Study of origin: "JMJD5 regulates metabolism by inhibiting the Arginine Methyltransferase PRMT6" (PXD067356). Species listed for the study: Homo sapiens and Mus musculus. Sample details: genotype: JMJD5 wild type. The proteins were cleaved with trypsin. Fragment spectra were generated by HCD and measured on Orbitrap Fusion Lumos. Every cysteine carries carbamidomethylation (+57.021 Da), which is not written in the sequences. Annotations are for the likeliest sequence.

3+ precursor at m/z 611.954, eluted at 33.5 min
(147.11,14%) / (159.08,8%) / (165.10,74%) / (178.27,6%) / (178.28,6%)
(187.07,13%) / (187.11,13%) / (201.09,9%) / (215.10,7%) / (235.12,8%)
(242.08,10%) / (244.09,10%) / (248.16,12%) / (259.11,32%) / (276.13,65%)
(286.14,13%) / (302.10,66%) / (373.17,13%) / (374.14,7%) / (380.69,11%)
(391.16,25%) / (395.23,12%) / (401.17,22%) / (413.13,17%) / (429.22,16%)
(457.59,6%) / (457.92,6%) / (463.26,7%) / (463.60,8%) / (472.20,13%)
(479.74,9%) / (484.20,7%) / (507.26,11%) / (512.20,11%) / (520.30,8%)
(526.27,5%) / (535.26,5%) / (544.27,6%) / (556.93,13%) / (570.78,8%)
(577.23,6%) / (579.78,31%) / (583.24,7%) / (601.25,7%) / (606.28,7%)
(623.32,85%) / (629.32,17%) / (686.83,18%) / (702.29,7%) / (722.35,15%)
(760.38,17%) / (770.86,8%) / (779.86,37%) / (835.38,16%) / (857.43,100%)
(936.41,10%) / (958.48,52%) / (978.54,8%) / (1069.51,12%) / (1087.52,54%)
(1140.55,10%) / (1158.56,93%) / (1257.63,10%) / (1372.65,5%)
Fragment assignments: 147.11 y1, 159.08 internal-DA-CO, 187.07 internal-DA, 187.11 internal-DV-CO, 201.09 internal-AE, 215.10 internal-DV, 235.12 internal-PH, 244.09 internal-QD, 248.16 y2, 259.11 b2-NH3, 276.13 b2, 286.14 internal-ADV, 302.10 internal-DAD, 374.14 b3-NH3, 380.69 y6++, 391.16 b3, 395.23 y3, 401.17 internal-DADV, 429.22 y7++, 479.74 y8++, 526.27 y4, 535.26 y9-H2O++, 544.27 y9++, 570.78 y10-H2O++, 577.23 b5, 579.78 y10++, 623.32 y5, 629.32 y11++, 686.83 y12++, 722.35 y13++, 760.38 y6, 770.86 y14-H2O++, 779.86 y14++, 857.43 y7, 958.48 y8, 1069.51 y9-H2O, 1087.52 y9, 1140.55 y10-H2O, 1158.56 y10, 1257.63 y11, 1372.65 y12
Likeliest peptide: FQDADVAETPHPMFTK
Posterior probability: 99%
Modifications: none
Calculated monoisotopic mass: 1832.8403 Da
Explained intensity: 78%
Bonds covered: 14 of 15
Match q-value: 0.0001
Precursor neutral mass: 1832.840 Da
Stretches of unproven order: F1-Q2